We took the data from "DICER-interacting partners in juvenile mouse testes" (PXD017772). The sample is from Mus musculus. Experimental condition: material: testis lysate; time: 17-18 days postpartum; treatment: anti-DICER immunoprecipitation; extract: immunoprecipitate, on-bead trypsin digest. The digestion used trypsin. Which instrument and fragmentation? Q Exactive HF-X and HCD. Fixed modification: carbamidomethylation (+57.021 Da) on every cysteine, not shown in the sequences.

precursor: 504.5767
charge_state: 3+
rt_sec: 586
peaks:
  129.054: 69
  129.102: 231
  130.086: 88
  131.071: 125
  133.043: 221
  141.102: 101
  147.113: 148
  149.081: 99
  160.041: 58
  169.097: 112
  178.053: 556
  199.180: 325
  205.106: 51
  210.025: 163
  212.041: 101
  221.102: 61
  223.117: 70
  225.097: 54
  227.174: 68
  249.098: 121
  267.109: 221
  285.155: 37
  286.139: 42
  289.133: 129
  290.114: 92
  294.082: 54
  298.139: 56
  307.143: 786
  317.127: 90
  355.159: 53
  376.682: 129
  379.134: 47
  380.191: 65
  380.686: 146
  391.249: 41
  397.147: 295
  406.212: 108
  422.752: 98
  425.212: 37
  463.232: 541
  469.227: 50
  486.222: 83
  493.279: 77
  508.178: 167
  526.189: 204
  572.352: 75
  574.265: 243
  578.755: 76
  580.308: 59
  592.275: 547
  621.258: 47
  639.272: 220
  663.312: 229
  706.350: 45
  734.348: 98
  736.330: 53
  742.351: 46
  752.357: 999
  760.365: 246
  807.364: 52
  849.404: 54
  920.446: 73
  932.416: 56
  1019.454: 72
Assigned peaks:
- y1, 147.113
- y2, 307.143
- y3, 406.212
- y4, 463.232
- y5, 592.275
- y6, 663.312
- y7, 760.365
- y7^2, 380.686
- y9, 932.416
- y10, 1019.454
- y11^2, 578.755
- b2, 227.174
- b4, 493.279
- b5, 580.308
- b7, 752.357
- b7^2, 376.682
- b8, 849.404
- b8^2, 425.212
- b9, 920.446
- y1-H2O, 129.102
- y1-NH3, 130.086
- y2-H2O, 289.133
- y2-NH3, 290.114
- y5-H2O, 574.265
- y7-H2O, 742.351
- b7-H2O, 734.348
- a2, 199.180
- int. PA-CO, 141.102
- int. PA, 169.097
- int. HS, 225.097
- int. EH-H2O, 249.098
- int. EH, 267.109
- int. EGV, 286.139
- int. PAE, 298.139
- int. GVC, 317.127
- int. PAEG, 355.159
- int. IEH, 380.191
- int. HSGD, 397.147
- imm. C(cam), 133.043
Call: IIEHSGDPAEGVCK
Confidence in the match: high, 99%
Alternatives: none in contention
PTMs: only the fixed ones
Monoisotopic mass: 1510.7086 Da
Precursor error: -0.2 ppm
Bonds covered: 11 of 13
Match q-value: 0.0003
Protein: Nephrocystin-3 (Nphp3, Q7TNH6)
Location: 422-435
Organism: Mus musculus
Neutral mass: 1510.708 Da
Residues the ladder does not order: G6-D7